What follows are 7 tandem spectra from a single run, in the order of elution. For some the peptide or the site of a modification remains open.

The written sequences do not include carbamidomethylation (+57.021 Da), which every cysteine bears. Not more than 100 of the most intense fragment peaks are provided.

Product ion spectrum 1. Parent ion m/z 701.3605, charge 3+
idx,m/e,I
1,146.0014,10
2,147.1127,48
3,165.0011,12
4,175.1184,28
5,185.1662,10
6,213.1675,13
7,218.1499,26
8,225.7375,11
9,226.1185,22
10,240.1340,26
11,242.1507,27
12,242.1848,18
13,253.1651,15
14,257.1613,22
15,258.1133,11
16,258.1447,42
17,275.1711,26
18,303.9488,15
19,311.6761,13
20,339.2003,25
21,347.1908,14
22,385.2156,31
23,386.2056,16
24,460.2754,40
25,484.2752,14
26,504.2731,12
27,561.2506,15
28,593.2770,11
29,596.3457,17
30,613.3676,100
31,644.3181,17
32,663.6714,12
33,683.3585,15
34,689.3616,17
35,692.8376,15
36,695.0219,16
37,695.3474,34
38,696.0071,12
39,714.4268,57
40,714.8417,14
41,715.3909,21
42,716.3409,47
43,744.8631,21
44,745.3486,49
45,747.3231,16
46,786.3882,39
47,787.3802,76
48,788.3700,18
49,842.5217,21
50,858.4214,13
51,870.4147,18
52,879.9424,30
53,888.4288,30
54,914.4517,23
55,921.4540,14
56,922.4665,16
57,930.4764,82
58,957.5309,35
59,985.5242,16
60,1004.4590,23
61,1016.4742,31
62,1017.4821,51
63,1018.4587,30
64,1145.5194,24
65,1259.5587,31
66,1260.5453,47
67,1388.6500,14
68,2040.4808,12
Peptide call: IRDQ[Deamidated]MAATEQDKTPLQQK
Estimated confidence: about even, 55%
Labelled peaks: 147.11 [y1] | 242.15 [int LQ] | 253.17 [b2-NH3] | 257.16 [y2-H2O] | 258.14 [y2-NH3] | 275.17 [y2] | 339.20 [int PLQ] | 385.22 [b3] | 386.21 [y3-NH3] | 596.35 [y5-NH3] | 613.37 [y5] | 695.35 [precursor-H2O³⁺] | 714.43 [y6] | 716.34 [b6] | 745.35 [b13²⁺] | 786.39 [y14-NH3²⁺] | 787.38 [b7] | 842.52 [y7] | 870.41 [b8-H2O] | 888.43 [b8] | 914.45 [b16²⁺] | 957.53 [y8] | 1017.48 [b9] | 1145.52 [b10] | 1260.55 [b11] | 1388.65 [b12]

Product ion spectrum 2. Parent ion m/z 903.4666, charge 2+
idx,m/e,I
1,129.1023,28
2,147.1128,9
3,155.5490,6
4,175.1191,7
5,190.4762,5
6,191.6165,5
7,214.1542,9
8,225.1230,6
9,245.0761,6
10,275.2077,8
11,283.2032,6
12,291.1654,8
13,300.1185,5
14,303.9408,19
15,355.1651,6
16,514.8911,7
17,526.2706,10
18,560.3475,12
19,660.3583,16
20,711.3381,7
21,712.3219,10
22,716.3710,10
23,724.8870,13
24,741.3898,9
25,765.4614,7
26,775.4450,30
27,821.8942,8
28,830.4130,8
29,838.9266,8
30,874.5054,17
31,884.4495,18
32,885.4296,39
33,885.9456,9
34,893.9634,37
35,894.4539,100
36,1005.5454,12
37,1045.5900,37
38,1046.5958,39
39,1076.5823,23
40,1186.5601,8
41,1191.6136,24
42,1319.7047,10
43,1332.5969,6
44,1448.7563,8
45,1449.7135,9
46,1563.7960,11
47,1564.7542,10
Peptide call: QLDEKDAMVSQLSRGK as its M+1 isotope
Estimated confidence: almost certain, 99%
Theoretical neutral mass: 1803.9149 Da | Protein's organism: Mus musculus
Labelled peaks: 129.10 [y1-H2O] | 147.11 [y1] | 214.15 [a2] | 225.12 [b2-NH3] | 245.08 [int DE] | 560.35 [y5] | 660.36 [y12²⁺] | 711.34 [b6-H2O] | 712.32 [b6-NH3] | 716.37 [y13-NH3²⁺] | 724.89 [y13²⁺] | 775.45 [y7] | 830.41 [y15-NH3²⁺] | 838.93 [y15²⁺] | 874.51 [y8] | 893.96 [precursor-H2O²⁺] | 894.45 [precursor-NH3²⁺] | 1005.55 [y9] | 1076.58 [y10] | 1191.61 [y11] | 1319.70 [y12] | 1448.76 [y13] | 1563.80 [y14]

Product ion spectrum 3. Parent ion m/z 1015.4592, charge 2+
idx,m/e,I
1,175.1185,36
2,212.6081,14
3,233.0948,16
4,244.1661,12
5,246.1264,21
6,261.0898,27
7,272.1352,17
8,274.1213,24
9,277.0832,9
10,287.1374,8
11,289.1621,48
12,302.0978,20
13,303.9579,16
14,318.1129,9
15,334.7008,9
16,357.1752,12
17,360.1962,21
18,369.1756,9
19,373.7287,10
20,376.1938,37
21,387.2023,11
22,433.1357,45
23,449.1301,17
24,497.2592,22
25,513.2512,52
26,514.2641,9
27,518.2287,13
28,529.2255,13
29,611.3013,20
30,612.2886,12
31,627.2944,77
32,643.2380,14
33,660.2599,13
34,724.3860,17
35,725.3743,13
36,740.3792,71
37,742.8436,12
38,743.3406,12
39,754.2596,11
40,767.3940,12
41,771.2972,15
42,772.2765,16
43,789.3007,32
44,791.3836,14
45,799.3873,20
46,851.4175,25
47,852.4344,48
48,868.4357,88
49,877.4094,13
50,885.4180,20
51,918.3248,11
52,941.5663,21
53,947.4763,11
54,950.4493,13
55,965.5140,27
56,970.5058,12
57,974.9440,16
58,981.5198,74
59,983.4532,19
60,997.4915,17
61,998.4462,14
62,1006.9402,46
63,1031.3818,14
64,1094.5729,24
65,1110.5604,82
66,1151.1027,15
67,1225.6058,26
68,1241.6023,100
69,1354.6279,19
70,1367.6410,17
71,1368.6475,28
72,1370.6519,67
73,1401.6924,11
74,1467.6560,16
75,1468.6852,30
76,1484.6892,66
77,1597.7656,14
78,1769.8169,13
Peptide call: MEGDLNEMEIQLNHSNR
Estimated confidence: highly likely, 85%
Theoretical neutral mass: 2028.8993 Da
Labelled peaks: 175.12 [y1] | 233.09 [a2] | 261.09 [b2] | 272.14 [y2-NH3] | 289.16 [y2] | 302.10 [int EGD] | 318.11 [b3] | 357.18 [int LNE] | 376.19 [y3] | 433.14 [b4] | 513.25 [y4] | 627.29 [y5] | 643.24 [b6-NH3] | 660.26 [b6] | 740.38 [y6] | 742.84 [y12²⁺] | 743.34 [y12²⁺ isotope] | 771.30 [b7-H2O] | 772.28 [b7-NH3] | 789.30 [b7] | 799.39 [y13²⁺] | 851.42 [y7-NH3] | 868.44 [y7] | 885.42 [y15²⁺] | 981.52 [y8] | 1006.94 [precursor-NH3²⁺] | 1031.38 [b9-H2O] | 1110.56 [y9] | 1241.60 [y10] | 1370.65 [y11] | 1467.66 [y12-NH3] | 1484.69 [y12] | 1597.77 [y13] | 1769.82 [y15]

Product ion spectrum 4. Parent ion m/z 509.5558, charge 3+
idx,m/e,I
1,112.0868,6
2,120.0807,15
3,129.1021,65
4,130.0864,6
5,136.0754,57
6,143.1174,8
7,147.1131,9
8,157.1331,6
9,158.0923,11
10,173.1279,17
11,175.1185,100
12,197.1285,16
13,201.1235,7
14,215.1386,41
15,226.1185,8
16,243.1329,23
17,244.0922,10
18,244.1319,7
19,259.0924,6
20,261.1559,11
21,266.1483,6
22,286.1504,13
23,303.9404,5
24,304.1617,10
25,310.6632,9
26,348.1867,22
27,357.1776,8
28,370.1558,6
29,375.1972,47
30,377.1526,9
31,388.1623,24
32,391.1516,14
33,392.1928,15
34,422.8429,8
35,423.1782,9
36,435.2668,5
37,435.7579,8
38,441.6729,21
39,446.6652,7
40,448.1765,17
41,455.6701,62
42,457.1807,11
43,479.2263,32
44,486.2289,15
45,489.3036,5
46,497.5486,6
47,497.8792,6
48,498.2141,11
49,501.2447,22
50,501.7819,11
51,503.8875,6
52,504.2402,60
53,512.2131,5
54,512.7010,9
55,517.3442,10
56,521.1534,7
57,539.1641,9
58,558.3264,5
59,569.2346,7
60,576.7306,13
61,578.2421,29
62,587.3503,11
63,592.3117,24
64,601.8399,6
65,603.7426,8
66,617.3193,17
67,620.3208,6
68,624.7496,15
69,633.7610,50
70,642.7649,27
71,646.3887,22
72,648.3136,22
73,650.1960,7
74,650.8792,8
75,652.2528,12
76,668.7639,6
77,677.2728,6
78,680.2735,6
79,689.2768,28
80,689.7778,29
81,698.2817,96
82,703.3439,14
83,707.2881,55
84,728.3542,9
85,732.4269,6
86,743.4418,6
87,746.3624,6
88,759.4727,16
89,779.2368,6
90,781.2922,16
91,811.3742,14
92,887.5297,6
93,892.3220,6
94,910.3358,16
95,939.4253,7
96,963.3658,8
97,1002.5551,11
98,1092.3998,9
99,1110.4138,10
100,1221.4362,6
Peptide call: IEELEEEIEAER and a calcium ion in place of two protons (+37.947 Da), position not fixed by the fragments
Estimated confidence: about even, 45%
Not ruled out: IEELEEELEAER with a calcium ion in place of two protons (+37.947 Da) (unlocalised), about even, 45%
Labelled peaks, taking the likeliest candidate: 112.09 [immonium R-NH3] | 158.09 [y1-NH3] | 175.12 [y1] | 215.14 [a2] | 243.13 [b2] | 259.09 [int EE] | 286.15 [y2-H2O] | 304.16 [y2] | 375.20 [y3] | 486.23 [y4-H2O] | 503.89 [precursor-NH3³⁺] | 504.24 [y4] | 512.70 [y8-H2O²⁺] | 539.16 [int EELE[Cation:Ca]] | 569.23 [y9-H2O²⁺] | 578.24 [y9²⁺] | 617.32 [y5] | 633.76 [y10-H2O²⁺] | 642.76 [y10²⁺] | 652.25 [b5] | 698.28 [y11-H2O²⁺] | 707.29 [y11²⁺] | 728.35 [y6-H2O] | 746.36 [y6] | 781.29 [b6] | 892.32 [b7-H2O] | 910.34 [b7]

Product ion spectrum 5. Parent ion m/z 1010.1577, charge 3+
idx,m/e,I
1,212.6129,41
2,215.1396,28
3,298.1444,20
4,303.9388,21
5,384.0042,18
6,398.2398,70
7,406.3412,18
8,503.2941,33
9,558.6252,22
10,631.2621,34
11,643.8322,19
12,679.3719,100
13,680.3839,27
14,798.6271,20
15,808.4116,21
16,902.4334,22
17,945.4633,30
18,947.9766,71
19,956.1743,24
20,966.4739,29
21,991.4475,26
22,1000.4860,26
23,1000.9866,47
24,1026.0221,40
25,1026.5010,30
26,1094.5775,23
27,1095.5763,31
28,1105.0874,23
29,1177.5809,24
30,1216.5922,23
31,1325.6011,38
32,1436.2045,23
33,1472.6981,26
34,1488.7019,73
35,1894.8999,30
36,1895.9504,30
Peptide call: VMAENEFGVGVPTETSDAVKASEPPSPPGK as its M+1 isotope
Estimated confidence: highly likely, 85%
Not ruled out: VMAEN[Deamidated]EFGVGVPTETSDAVKASEPPSPPGK, less likely, 5%
Theoretical neutral mass: 3026.4543 Da | Protein's organism: Mus musculus
Labelled peaks, taking the likeliest candidate: 398.24 [y4] | 679.37 [y7] | 808.41 [y8] | 947.98 [y19²⁺] | 966.47 [y10] | 1026.02 [y21²⁺] | 1094.58 [y11] | 1095.58 [y11 isotope] | 1177.58 [y24²⁺] | 1894.90 [y19]

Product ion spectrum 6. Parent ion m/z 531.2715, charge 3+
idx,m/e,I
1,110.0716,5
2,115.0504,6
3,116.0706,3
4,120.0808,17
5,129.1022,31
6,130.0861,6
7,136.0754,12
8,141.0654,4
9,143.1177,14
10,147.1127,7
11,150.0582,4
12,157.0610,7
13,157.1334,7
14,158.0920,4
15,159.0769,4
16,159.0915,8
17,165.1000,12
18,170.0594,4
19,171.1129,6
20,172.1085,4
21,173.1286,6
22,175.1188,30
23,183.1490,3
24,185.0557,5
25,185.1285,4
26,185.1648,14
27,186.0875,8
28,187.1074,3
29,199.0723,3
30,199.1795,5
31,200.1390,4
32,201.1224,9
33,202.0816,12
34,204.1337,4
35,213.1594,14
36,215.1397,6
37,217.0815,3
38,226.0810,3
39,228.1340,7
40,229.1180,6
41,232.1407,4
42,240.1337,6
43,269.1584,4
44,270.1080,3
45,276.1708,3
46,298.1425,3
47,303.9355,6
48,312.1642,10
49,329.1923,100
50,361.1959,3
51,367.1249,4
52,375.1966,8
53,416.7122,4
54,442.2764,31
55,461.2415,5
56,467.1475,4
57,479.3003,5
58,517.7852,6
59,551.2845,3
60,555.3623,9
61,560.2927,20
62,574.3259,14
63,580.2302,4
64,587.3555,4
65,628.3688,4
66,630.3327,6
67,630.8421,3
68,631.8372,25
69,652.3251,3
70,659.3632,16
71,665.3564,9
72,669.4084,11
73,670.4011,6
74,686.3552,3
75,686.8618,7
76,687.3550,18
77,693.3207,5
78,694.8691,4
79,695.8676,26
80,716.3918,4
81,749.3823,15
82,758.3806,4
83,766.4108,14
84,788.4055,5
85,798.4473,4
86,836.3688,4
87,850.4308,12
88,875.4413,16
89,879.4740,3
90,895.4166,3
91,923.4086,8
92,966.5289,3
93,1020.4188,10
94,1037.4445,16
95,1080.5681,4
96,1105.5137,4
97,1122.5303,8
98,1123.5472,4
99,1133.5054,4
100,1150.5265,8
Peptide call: SNQDLITENLLPGR and a sodium ion in place of a proton (+21.982 Da), position not fixed by the fragments
Estimated confidence: highly likely, 90%
Protein's organism: Mus musculus
Labelled peaks: 158.09 [y1-NH3] | 165.10 [y3²⁺] | 175.12 [y1] | 185.06 [b2-NH3] | 200.14 [int NL-CO] | 202.08 [b2] | 215.14 [int IT] | 228.13 [int NL] | 232.14 [y2] | 312.16 [y3-NH3] | 329.19 [y3] | 442.28 [y4] | 467.15 [b4] | 555.36 [y5] | 580.23 [b5] | 631.84 [y11²⁺] | 669.41 [y6] | 686.86 [y12-H2O²⁺] | 687.36 [y12-NH3²⁺] | 693.32 [b6] | 695.87 [y12²⁺] | 798.45 [y7] | 895.42 [a8] | 923.41 [b8] | 1020.42 [b9-NH3] | 1037.44 [b9] | 1133.51 [b10-NH3] | 1150.53 [b10]

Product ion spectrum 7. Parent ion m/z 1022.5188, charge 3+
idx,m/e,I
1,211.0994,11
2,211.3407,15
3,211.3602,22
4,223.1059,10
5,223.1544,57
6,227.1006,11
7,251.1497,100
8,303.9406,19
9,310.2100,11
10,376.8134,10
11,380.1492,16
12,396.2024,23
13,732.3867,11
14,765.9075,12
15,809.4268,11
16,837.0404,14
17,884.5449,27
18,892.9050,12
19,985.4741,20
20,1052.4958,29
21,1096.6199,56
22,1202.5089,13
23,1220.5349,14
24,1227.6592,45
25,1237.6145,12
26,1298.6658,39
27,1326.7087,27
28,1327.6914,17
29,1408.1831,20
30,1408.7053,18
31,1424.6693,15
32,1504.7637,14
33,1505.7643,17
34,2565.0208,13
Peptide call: HLYTEAWDADKASIHVMPDTPEILLAK as its M+1 isotope
Estimated confidence: highly likely, 90%
Theoretical neutral mass: 3063.5376 Da | Protein's organism: Mus musculus
Labelled peaks: 223.15 [a2] | 227.10 [int PE] | 251.15 [b2] | 396.20 [b3-H2O] | 732.39 [y13²⁺] | 884.54 [y8] | 1096.62 [y10] | 1202.51 [b10] | 1227.66 [y11] | 1326.71 [y12]

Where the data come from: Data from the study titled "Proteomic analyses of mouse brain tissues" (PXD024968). Source organism: Mus musculus. The protease used was trypsin. Mass spectrometer: Q Exactive HF. Fragmentation method: HCD.